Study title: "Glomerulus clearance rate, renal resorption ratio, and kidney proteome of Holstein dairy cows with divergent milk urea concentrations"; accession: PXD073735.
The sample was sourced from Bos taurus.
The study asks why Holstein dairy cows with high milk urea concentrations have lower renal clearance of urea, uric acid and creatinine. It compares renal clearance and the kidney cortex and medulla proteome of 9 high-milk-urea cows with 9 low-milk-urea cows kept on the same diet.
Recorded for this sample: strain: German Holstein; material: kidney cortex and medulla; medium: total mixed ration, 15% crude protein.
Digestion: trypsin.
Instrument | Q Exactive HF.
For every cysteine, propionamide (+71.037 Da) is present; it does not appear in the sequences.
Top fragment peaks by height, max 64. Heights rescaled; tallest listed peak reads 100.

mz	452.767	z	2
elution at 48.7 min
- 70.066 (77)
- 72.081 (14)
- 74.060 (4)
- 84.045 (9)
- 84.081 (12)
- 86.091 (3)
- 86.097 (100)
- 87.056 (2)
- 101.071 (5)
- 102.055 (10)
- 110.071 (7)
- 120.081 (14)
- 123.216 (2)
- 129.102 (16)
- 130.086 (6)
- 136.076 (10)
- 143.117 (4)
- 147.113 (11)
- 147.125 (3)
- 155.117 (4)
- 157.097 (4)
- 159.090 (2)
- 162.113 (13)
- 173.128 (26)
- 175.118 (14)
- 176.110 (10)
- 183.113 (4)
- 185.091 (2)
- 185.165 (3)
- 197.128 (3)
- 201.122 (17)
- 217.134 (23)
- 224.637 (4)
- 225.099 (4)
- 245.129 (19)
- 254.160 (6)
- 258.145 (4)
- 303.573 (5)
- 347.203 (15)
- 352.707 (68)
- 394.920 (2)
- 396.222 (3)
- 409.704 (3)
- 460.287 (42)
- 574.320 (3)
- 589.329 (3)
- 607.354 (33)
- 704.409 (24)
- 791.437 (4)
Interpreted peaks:
y1 +R: 175.118
y3 +AT: 347.203
y4 +L: 460.287
y5 +F: 607.354
y6 +P: 704.409
y6++: 352.707
y7 +S: 791.437
y7++: 396.222
b2 +LS: 201.122
b2-H2O: 183.113
a2: 173.128
SP-CO internal: 157.097
SP internal: 185.091
PF-CO internal: 217.134
PF internal: 245.129
P immonium: 70.066
T immonium: 74.060
L/I immonium: 86.097
F immonium: 120.081
Match: LSPFLATR
ID confidence: high
Chemical formula: C42H69N11O11
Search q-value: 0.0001
Measured neutral mass: 903.519 Da
Residues the ladder does not order: A6-T7